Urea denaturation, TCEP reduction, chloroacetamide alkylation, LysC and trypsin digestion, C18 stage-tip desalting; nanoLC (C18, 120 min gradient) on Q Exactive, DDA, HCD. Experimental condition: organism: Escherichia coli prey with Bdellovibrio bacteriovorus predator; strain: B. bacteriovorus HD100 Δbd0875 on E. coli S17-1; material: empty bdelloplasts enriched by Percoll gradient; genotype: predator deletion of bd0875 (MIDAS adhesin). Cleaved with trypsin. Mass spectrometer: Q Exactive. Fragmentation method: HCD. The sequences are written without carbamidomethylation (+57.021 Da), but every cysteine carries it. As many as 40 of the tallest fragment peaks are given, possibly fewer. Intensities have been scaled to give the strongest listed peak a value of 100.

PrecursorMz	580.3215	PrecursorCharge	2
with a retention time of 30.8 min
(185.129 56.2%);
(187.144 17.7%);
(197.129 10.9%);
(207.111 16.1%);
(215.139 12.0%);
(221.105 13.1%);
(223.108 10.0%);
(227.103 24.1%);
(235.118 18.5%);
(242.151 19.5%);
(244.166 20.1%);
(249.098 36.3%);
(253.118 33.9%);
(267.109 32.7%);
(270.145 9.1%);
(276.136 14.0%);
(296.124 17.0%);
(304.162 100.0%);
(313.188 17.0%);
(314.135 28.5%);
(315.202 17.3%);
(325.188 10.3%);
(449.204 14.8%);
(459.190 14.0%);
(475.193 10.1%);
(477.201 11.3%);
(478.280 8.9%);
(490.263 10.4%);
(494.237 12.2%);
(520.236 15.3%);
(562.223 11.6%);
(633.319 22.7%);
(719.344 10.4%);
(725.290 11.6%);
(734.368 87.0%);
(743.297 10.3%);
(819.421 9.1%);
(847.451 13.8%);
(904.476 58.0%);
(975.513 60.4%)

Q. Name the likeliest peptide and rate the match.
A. ALAGITITDER (confident)

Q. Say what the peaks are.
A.
mz,ion
185.129,b2
187.144,int IT-28
197.129,int IT-18
215.139,int IT
242.151,int LAG
304.162,y2
313.188,b4
520.236,y4
633.319,y5
734.368,y6
847.451,y7
904.476,y8
975.513,y9

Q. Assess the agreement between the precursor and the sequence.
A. The m/z should be 580.3195 in theory, so the error is +3.4 ppm.